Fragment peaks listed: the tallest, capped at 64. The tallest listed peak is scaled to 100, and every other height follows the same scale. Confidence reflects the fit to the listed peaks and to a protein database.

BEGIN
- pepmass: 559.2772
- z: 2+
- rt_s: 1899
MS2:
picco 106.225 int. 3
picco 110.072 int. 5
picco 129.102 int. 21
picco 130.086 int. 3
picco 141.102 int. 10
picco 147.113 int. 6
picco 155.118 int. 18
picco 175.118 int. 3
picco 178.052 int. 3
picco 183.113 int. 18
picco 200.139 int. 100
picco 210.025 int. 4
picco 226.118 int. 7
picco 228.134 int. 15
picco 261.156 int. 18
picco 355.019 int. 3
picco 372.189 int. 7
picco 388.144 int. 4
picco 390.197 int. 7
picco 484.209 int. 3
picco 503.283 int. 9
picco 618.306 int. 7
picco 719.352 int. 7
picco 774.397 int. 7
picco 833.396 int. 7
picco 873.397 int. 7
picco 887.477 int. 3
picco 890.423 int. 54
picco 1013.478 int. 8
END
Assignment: NIGNTDLENK
Assignment confidence: very high, 99%
Formula: C45H76N14O19 | Calculated mass: 1116.5411 Da | Share of listed intensity explained: 74% | Neutral mass: 1116.540 Da | Order not shown by the fragments: N1-I2
Fragment ions: 129.102 y1-H2O, 130.086 y1-NH3, 147.113 y1, 200.139 a2, 228.134 b2, 261.156 y2, 372.189 y3-H2O, 388.144 internal GNTD, 390.197 y3, 503.283 y4, 618.306 y5, 719.352 y6, 833.396 y7, 873.397 y8-NH3, 890.423 y8

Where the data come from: The protease used was trypsin. MS instrument: Q Exactive | fragmentation: HCD.